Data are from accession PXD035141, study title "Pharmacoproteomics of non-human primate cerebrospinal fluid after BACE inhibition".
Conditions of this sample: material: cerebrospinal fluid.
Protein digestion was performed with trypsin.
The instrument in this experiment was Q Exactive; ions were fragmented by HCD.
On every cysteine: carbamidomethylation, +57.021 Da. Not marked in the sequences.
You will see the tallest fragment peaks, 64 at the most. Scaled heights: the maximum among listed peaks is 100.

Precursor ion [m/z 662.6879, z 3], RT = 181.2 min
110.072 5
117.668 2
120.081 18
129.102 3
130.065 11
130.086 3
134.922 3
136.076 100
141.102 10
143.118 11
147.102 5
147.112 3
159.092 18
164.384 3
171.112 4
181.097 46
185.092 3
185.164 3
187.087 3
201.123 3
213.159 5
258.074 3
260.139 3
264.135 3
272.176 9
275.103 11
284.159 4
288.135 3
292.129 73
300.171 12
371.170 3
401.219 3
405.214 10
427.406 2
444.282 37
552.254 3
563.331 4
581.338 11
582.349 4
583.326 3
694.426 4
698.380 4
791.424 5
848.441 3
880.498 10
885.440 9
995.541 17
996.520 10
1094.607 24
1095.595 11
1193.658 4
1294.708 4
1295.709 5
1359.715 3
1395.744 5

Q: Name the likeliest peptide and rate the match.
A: YQIWTTVVDWIHPSIK
Posterior probability: 99%

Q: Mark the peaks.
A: 136.076: immonium Y, 292.129: b2, 444.282: y4, 1094.607: y9, 159.092: immonium W, 995.541: y8, 300.171: int IW, 275.103: b2-NH3, 581.338: y5, 880.498: y7, 405.214: b3, 272.176: int IW-CO, 110.072: immonium H, 1395.744: y12, 791.424: y13++, 1295.709: y11 isotope, 1294.708: y11, 698.380: y12++, 563.331: y5-H2O, 694.426: y6, 1193.658: y10, 130.086: y1-NH3, 147.112: y1, 552.254: int DWIH, 185.092: int PS, 288.135: int WT, 260.139: int WT-CO, 201.123: int TV, 264.135: a2, 129.102: y1-H2O, 401.219: int IWT

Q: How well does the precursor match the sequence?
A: Theoretical m/z 662.6876; mass error +0.4 ppm.